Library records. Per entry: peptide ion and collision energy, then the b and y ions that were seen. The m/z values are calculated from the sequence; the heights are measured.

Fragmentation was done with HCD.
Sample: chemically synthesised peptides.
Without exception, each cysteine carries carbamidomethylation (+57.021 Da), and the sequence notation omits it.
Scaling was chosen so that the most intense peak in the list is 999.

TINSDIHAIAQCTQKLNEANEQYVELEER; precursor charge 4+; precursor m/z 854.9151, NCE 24
175.119	113	y1
215.139	441	b2
304.162	191	y2
329.182	51	b3
387.703	94	y6^2
433.204	281	y3
469.235	153	y7^2
483.256	36	b9^2
533.264	97	y8^2
546.288	457	y4
582.804	64	b11^2
597.786	53	y9^2
644.325	39	b6
654.807	88	y10^2
662.819	45	b12^2
675.331	964	y5
680.006	53	b18^3
690.326	33	y11^2
741.699	55	b20^3
774.399	999	y6
777.372	40	b14^2
784.713	348	b21^3
827.399	172	b22^3
841.420	152	b15^2
852.421	130	b8
881.754	240	b23^3
897.962	108	b16^2
937.463	938	y7
954.983	78	b17^2
965.505	98	b9
1019.505	196	b18^2
1036.542	105	b10
1038.500	106	b27^3
1047.011	90	y17^2
1055.023	271	b19^2
1065.521	325	y8
1068.174	179	y27^3
1112.045	215	b20^2
1164.601	71	b11
1176.566	240	b21^2
1194.564	79	y9
1240.595	242	b22^2
1308.607	85	y10
1322.127	74	b23^2

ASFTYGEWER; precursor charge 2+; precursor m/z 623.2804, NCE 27
159.076	120	b2
175.119	78	y1
304.162	57	y2
306.145	55	b3
407.193	154	b4
420.188	73	y6^2
470.712	46	y7^2
490.241	156	y3
544.246	120	y8^2
570.256	26	b5
587.762	9	y9^2
619.283	98	y4
627.277	3	b6
676.305	999	y5
756.320	3	b7
839.368	950	y6
940.416	719	y7
1071.442	2	b9
1087.484	174	y8
1174.516	25	y9

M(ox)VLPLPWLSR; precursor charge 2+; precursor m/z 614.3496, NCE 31
175.119	32	y1
247.111	275	b2
262.151	12	y2
329.687	28	y5^2
360.195	385	b3
375.235	9	y3
386.229	5	y6^2
434.756	18	y7^2
457.248	11	b4
491.298	33	y8^2
561.314	7	y4
570.332	6	b5
658.367	174	y5
771.451	30	y6
853.464	9	b7
868.504	999	y7
981.588	202	y8
1080.656	13	y9

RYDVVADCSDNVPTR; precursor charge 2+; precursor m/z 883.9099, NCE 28
175.119	154	y1
320.172	50	b2
373.219	163	y3
435.199	683	b3
472.288	56	y4
534.267	44	b4
586.331	999	y5
633.336	52	b5
697.804	32	b12^2
704.373	56	b6
819.400	926	b7
948.420	901	y8
1063.447	55	y9
1134.484	139	y10
1181.489	772	b10
1233.553	140	y11
1295.532	125	b11
1332.621	571	y12
1394.600	232	b12
1447.648	117	y13
1610.712	140	y14

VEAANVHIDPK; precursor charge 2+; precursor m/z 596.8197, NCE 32
147.113	150	y1
229.118	270	b2
244.166	999	y2
300.155	111	b3
359.193	40	y3
371.193	15	b4
411.727	9	y7^2
447.246	9	y8^2
472.277	18	y4
475.241	7	b9^2
482.764	21	y9^2
485.235	43	b5
547.285	28	y10^2
584.304	53	b6
609.336	82	y5
708.404	35	y6
721.363	303	b7
822.447	64	y7
834.447	48	b8
893.484	80	y8
949.474	380	b9
964.521	194	y9
1046.526	7	b10
1093.564	41	y10

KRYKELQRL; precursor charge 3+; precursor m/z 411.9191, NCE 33
132.102	22	y1
208.634	8	y3^2
224.637	28	b3^2
265.176	32	y4^2
285.203	49	b2
288.203	130	y2
288.684	68	b4^2
353.206	108	b5^2
393.745	16	y6^2
409.748	62	b6^2
416.262	999	y3
448.267	425	b3
473.777	29	b7^2
475.277	16	y7^2
529.346	820	y4
551.828	10	b8^2
553.327	190	y8^2
576.362	140	b4
658.388	406	y5
705.404	62	b5
786.483	26	y6
949.547	18	y7

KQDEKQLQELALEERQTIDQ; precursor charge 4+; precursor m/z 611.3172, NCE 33
147.076	999	y1
257.161	34	b2
262.103	162	y2
315.166	30	b5^2
372.188	93	b3
379.196	39	b6^2
435.738	47	b7^2
499.767	91	b8^2
501.230	108	b4
564.288	267	b9^2
566.286	29	y9^2
613.658	66	b15^3
620.830	240	b10^2
629.325	71	b5
656.345	569	b16^3
656.349	569	b11^2
690.027	392	b17^3
691.027	28	y17^3
712.891	104	b12^2
729.369	58	y18^3
757.384	122	b6
760.395	110	y6
766.064	157	b19^3
777.412	67	b13^2
870.468	61	b7
919.984	44	b15^2
984.013	44	b16^2
998.527	27	b8
1034.537	120	b17^2
1127.569	30	b9

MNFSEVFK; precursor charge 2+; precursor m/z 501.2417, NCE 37
147.113	797	y1
246.091	389	b2
294.181	999	y2
393.250	352	y3
522.292	197	y4
609.324	418	y5
756.393	352	y6
870.436	296	y7

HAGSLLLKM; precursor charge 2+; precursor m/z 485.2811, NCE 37
150.058	82	y1
209.103	564	b2
266.125	119	b3
278.153	530	y2
353.157	213	b4
391.237	64	y3
466.241	621	b5
579.325	999	b6
692.409	199	b7
761.459	37	y7
832.496	27	y8

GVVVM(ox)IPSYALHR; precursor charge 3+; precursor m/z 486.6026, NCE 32
156.593	6	y2^2
157.097	170	b2
175.119	61	y1
213.135	7	y3^2
248.653	11	y4^2
256.166	117	b3
312.178	57	y2
330.185	11	y5^2
355.234	11	b4
373.701	9	y6^2
422.227	298	y7^2
425.262	65	y3
478.769	58	y8^2
496.299	80	y4
502.269	12	b5
552.287	48	y9^2
601.821	34	y10^2
615.353	7	b6
642.344	5	b12^2
651.355	7	y11^2
659.362	64	y5
746.394	94	y6
843.447	999	y7
956.531	135	y8
1103.567	26	y9
1202.635	2	y10

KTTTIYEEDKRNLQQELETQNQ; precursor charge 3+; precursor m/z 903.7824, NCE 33
147.076	999	y1
230.150	223	b2
261.119	995	y2
331.198	102	b3
389.178	107	y3
432.245	99	b4
490.226	67	y4
545.329	279	b5
708.393	130	b6
796.918	104	b13^2
837.435	55	b7
860.947	250	b14^2
872.435	58	y14^2
924.976	219	b15^2
966.478	90	b8
989.497	463	b16^2
1046.039	270	b17^2
1081.505	199	b9
1110.561	417	b18^2
1161.085	202	b19^2
1225.114	113	b20^2
1282.135	89	b21^2

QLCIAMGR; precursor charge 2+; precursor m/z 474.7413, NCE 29
175.119	79	y1
232.140	154	y2
242.150	112	b2
354.170	69	y6^2
363.181	248	y3
402.181	52	b3
410.712	5	y7^2
434.218	999	y4
547.302	555	y5
707.333	957	y6
820.417	84	y7